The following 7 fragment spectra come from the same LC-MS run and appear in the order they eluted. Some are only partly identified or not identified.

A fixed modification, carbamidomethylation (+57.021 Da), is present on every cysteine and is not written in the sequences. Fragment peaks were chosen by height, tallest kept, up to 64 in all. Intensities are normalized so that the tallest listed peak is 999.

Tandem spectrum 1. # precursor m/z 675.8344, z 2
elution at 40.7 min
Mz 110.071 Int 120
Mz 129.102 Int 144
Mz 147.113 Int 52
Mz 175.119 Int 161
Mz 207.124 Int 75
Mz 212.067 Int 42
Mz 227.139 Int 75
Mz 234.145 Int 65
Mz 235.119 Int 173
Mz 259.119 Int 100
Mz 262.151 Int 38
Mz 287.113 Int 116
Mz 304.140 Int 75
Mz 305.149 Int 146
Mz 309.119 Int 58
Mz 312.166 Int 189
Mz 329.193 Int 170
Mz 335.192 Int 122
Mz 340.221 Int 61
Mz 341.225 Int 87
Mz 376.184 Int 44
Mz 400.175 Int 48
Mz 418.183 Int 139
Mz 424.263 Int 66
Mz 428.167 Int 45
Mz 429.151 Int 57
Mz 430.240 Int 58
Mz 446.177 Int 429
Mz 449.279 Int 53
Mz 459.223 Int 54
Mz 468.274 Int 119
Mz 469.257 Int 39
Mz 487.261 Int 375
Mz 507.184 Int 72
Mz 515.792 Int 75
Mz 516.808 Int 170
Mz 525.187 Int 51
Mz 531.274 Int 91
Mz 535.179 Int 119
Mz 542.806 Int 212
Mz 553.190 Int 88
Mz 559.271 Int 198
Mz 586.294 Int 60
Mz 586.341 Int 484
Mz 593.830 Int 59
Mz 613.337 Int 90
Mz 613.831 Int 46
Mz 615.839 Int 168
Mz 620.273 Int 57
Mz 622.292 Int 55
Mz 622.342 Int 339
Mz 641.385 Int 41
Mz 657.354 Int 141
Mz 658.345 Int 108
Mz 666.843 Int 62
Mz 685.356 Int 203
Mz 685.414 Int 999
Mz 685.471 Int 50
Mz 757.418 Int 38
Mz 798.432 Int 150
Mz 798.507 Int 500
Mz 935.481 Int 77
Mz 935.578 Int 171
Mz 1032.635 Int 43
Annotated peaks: y5 at 487.261, y3-NH3 at 312.166, y3 at 329.193, y1 at 175.119, immonium H at 110.071, y9(2+) at 468.274, y4 at 430.240
Top candidate: (carb)-N(deam)CPHIVVGTPGR, confident
Elemental formula: C56H91N19O18S
Precursor mass error: +2.4 ppm
Explained intensity: 14%

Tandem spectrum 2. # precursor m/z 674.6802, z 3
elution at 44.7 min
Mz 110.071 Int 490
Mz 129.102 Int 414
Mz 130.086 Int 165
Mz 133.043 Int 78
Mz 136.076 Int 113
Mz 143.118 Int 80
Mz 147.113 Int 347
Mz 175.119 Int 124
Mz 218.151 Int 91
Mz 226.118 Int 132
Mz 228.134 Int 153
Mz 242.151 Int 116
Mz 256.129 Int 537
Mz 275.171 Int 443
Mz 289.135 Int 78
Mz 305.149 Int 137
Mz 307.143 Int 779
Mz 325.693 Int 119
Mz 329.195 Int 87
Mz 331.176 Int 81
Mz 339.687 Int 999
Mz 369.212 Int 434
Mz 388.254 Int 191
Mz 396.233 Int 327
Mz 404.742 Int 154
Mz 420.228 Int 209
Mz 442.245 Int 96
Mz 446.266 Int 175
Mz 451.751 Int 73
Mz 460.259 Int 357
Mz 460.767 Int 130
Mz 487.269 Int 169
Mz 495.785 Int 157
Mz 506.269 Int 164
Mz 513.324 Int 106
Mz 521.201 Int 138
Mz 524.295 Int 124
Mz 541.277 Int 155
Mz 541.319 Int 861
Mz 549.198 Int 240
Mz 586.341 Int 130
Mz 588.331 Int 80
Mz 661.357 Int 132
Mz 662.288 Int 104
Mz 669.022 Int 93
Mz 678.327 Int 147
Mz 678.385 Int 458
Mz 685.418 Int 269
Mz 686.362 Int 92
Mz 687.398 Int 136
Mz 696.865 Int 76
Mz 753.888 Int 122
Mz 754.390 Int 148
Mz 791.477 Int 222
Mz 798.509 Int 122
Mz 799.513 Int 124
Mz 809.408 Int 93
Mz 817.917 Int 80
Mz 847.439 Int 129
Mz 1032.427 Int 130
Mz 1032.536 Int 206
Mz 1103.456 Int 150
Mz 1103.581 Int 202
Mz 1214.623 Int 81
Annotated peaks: b5(2+) at 339.687, b4 at 541.319, immonium H at 110.071, y3 at 275.171, y1-H2O at 129.102, b7(2+) at 460.259, y1 at 147.113, b6(2+) at 396.233, y4 at 388.254, b8-NH3(2+) at 487.269, y1-NH3 at 130.086, b8(2+) at 495.785, y16(2+) at 847.439, b9(2+) at 524.295, IGA internal at 242.151, b3 at 442.245, y2 at 218.151, b5-NH3(2+) at 331.176, immonium C(cam) at 133.043, b7-NH3(2+) at 451.751
Top candidate: (carb)-REIVHIQAGQCGNQIGAK, tentative; else (carb)-REIVHLQAGQCGNQIGAK, tentative
I/L variants: identical fragment masses.

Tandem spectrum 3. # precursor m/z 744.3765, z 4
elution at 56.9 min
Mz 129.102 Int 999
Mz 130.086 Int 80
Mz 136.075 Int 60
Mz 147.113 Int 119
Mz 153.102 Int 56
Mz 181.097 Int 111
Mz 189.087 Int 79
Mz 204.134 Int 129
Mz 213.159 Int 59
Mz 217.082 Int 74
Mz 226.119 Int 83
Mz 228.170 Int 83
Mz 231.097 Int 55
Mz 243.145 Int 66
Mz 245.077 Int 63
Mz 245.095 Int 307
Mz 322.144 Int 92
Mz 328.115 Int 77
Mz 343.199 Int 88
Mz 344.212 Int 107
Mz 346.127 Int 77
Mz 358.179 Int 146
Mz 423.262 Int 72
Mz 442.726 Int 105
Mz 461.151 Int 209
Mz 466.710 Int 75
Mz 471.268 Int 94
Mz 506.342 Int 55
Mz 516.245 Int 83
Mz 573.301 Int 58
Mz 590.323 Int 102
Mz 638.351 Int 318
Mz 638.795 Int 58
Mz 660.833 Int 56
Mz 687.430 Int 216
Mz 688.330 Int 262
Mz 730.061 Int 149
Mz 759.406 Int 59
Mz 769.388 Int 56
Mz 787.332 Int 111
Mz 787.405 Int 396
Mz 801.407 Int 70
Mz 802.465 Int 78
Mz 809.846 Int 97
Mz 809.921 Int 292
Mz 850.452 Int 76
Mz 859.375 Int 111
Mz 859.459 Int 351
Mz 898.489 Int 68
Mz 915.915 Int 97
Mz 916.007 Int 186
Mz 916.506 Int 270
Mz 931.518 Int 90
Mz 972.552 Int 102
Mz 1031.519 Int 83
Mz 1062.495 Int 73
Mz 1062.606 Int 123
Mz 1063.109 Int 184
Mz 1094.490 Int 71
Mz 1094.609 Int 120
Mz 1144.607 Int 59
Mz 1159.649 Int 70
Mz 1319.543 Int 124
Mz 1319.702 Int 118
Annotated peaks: y1-H2O at 129.102, y2 at 204.134, y1 at 147.113, y6(2+) at 344.212, b8(2+) at 442.726, b3 at 343.199, b9(2+) at 516.245, b2 at 228.170, y1-NH3 at 130.086, y21(3+) at 801.407, y15(3+) at 573.301
Top candidate: VKDTEDVPM(ox)ILVGNKCDLEDERVVGK, fairly confident
Elemental formula: C125H212N34O45S2
Precursor mass error: -0.6 ppm
Explained intensity: 23%

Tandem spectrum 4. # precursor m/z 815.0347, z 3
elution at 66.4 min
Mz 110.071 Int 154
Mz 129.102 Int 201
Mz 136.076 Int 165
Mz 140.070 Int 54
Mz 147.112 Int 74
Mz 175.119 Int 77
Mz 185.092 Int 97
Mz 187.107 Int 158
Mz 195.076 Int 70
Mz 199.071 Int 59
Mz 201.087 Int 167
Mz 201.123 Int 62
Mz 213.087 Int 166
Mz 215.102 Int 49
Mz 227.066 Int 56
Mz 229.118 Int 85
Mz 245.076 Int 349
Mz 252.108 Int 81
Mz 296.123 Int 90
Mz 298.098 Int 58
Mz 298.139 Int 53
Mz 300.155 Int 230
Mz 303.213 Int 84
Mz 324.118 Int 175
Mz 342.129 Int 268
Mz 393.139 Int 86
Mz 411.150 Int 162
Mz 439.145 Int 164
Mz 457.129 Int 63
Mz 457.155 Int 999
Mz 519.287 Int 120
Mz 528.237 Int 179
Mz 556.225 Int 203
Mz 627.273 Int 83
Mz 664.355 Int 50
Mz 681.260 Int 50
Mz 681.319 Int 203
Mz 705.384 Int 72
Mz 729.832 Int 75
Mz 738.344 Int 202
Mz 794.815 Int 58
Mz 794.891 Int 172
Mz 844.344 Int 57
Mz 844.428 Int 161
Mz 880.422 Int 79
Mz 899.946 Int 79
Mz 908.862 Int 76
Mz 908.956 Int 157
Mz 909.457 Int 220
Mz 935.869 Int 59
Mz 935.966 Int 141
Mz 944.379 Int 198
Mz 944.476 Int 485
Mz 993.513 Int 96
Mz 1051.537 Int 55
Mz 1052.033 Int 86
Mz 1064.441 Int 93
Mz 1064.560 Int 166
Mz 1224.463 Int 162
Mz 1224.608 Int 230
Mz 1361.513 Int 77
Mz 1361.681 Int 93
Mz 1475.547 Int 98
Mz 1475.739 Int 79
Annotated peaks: b4 at 457.155, b3 at 342.129, VAE internal at 300.155, b5 at 556.225, y1-H2O at 129.102, b3-H2O at 324.118, b2 at 213.087, b4-H2O at 439.145, immonium H at 110.071, y4 at 519.287, a2 at 185.092, y2 at 303.213, y1 at 147.112, b2-H2O at 195.076
Top candidate: (pyro)-QTEDVAEVLNHCASSNWSERK, fairly confident
Elemental formula: C101H155N31O38S
Precursor mass error: -1.9 ppm
Explained intensity: 34%

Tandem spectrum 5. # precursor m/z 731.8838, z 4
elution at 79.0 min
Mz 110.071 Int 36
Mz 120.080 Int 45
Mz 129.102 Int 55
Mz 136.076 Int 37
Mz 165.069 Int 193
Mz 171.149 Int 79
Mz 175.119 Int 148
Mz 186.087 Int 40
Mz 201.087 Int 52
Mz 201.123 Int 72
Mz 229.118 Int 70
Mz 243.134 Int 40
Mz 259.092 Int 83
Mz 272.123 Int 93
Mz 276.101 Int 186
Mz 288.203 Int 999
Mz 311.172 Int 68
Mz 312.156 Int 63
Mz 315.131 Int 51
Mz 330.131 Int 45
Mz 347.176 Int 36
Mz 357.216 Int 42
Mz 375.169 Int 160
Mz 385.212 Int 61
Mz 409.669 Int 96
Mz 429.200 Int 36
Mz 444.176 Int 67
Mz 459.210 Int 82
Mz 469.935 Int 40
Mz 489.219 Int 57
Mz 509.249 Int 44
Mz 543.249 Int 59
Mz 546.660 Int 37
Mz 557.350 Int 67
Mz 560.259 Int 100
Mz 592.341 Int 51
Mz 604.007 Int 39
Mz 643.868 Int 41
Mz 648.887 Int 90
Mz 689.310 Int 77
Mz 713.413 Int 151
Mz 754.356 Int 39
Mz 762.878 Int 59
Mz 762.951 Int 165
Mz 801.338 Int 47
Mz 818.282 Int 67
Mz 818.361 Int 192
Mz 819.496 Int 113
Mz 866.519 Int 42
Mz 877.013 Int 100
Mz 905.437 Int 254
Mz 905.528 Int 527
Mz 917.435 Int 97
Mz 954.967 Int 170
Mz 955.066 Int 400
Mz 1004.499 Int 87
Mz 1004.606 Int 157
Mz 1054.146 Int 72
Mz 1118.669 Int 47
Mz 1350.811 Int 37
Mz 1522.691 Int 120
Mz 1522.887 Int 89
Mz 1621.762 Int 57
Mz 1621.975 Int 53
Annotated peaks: y2 at 288.203, b7 at 818.361, b2 at 276.101, y14(2+) at 762.951, b3 at 375.169, y13(2+) at 713.413, y1 at 175.119, y15(2+) at 819.496, b5 at 560.259, y16(2+) at 877.013, y12(2+) at 648.887, b6 at 689.310, NAEE internal at 444.176, y3-H2O at 385.212, b4 at 489.219, y11(2+) at 592.341, AEE internal at 330.131, y17(3+) at 604.007, y15(3+) at 546.660, a3 at 347.176, AEEV internal at 429.200
Top candidate: M(ox)QVNAEEVVVGDLVEIKGGDRVPADLR, fairly confident
Elemental formula: C124H210N36O43S
Precursor mass error: -0.4 ppm
Explained intensity: 42%

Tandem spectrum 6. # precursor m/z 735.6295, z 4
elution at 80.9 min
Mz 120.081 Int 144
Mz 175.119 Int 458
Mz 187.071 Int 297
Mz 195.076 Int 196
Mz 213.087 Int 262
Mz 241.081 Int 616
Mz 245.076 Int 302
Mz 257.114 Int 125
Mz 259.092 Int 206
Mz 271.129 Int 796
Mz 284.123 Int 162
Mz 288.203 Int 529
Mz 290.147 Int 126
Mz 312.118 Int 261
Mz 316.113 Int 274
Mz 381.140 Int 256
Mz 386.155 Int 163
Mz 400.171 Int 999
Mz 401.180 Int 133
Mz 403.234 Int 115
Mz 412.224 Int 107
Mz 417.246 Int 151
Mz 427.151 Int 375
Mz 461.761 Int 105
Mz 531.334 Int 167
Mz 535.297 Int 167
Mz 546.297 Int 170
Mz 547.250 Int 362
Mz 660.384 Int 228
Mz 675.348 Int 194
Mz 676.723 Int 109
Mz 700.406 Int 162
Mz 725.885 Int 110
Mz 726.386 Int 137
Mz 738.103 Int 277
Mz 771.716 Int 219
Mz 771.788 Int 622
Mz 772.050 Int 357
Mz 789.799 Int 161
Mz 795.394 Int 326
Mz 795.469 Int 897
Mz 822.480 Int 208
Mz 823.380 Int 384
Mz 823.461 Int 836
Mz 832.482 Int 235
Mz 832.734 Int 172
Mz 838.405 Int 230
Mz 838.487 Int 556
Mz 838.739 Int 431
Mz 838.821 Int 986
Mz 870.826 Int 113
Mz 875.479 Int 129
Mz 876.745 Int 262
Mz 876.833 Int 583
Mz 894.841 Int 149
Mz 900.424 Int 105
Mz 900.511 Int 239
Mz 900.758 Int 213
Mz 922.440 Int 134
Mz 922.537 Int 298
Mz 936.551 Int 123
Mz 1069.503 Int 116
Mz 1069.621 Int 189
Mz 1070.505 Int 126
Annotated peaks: b2 at 241.081, y2 at 288.203, y1 at 175.119, b4 at 427.151, a2 at 213.087, b3 at 312.118, a3 at 284.123, y3 at 417.246
Top candidate: (pyro)-QEADEATLARLDLERKIESLEEEIR, fairly confident
Elemental formula: C124H207N35O47
Precursor mass error: +0.2 ppm
Explained intensity: 15%

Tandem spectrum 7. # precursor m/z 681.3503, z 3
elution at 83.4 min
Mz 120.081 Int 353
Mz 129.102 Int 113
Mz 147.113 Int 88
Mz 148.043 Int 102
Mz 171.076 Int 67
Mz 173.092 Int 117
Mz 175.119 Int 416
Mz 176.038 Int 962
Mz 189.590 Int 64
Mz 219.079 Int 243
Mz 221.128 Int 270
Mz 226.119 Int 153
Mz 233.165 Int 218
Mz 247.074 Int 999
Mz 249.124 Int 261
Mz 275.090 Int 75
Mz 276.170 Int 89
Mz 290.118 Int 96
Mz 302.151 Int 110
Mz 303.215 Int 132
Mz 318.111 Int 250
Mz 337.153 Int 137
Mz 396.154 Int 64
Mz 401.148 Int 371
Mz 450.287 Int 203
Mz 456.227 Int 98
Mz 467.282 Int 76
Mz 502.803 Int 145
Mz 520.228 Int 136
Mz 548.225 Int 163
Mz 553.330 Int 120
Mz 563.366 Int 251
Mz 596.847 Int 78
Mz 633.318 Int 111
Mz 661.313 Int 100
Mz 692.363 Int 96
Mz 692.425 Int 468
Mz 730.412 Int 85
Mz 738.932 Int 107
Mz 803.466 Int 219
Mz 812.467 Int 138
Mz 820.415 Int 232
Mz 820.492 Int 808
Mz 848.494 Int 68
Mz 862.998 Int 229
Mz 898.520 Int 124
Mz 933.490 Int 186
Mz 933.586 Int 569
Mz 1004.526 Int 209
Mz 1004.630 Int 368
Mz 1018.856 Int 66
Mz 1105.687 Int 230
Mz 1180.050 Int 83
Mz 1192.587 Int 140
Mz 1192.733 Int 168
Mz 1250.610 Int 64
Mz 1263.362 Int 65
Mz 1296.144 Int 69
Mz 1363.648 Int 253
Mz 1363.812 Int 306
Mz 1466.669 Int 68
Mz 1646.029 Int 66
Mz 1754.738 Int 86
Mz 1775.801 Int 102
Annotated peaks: y1 at 175.119, immonium F at 120.081, y4 at 563.366, b2 at 219.079, y3 at 450.287, y8(2+) at 502.803, b5-H2O at 520.228, y2 at 303.215, y9(2+) at 553.330, b6-H2O at 633.318, b3 at 290.118, y7(2+) at 467.282
Top candidate: MSATFIGNN(deam)TAIQELFKR, tentative; else MSATFIGN(deam)NTAIQELFKR, tentative
The doubt is over which residue is modified.

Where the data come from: Sample organism: Homo sapiens. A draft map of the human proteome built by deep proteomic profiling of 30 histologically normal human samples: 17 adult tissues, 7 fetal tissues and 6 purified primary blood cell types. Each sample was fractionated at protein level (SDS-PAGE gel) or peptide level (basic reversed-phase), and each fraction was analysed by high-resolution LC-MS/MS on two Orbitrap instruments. Enzyme used for proteolysis: trypsin. Which fragmentation method? HCD.